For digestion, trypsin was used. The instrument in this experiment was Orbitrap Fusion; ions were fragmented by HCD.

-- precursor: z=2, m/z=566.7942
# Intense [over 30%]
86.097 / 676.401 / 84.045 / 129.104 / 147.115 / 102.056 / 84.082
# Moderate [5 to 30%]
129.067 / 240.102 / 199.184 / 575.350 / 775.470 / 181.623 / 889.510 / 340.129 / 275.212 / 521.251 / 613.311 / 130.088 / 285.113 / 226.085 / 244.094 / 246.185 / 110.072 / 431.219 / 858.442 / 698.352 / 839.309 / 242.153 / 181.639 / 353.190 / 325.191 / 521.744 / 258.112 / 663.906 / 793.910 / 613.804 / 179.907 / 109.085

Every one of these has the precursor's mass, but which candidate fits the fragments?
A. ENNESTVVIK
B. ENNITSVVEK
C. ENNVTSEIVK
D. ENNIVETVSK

C, which is ENNVTSEIVK. Matched b and y ions: 4 for A, 4 for B, 7 for C and 4 for D.

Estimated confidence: 0.99
Peak assignments: {"84.05": "immonium E-H2O", "84.08": "immonium K-NH3", "86.10": "immonium L/I", "102.06": "a1", "129.10": "y1-H2O", "130.09": "y1-NH3", "147.12": "y1", "226.09": "b2-H2O", "244.09": "b2", "246.19": "y2", "340.13": "b3-H2O", "431.22": "int. TSEI", "575.35": "y5", "676.40": "y6", "775.47": "y7", "889.51": "y8"}